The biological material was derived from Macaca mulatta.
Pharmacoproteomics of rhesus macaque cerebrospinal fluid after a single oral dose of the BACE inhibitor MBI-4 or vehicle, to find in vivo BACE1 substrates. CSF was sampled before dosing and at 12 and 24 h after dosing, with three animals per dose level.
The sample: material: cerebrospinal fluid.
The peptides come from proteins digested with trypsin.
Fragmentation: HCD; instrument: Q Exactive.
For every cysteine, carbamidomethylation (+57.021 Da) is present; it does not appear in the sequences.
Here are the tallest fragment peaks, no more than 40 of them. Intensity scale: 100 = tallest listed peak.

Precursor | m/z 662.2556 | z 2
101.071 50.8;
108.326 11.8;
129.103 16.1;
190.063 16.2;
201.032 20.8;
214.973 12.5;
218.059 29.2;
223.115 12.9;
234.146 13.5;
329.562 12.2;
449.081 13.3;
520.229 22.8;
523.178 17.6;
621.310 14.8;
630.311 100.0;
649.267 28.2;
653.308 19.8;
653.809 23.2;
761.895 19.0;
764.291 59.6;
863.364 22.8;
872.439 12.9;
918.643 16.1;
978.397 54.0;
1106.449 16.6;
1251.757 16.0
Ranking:
1. GCQDVDECANR [0.99]
Chemical formula: C48H78N18O22S2; Share of listed intensity explained: 46%; Bond coverage: 6 of 10; Neutral mass: 1322.497 Da; Order not shown by the fragments: G1-C2, C8-R11
Matched peaks:
101.071 50.8 = immonium Q;
108.326 11.8 = ?;
129.103 16.1 = ?;
190.063 16.2 = a2;
201.032 20.8 = ?;
214.973 12.5 = ?;
218.059 29.2 = b2;
223.115 12.9 = ?;
234.146 13.5 = ?;
329.562 12.2 = ?;
449.081 13.3 = ?;
520.229 22.8 = y4;
523.178 17.6 = ?;
621.310 14.8 = ?;
630.311 100.0 = ?;
649.267 28.2 = y5;
653.308 19.8 = ?;
653.809 23.2 = ?;
761.895 19.0 = ?;
764.291 59.6 = y6;
863.364 22.8 = y7;
872.439 12.9 = ?;
918.643 16.1 = ?;
978.397 54.0 = y8;
1106.449 16.6 = y9;
1251.757 16.0 = ?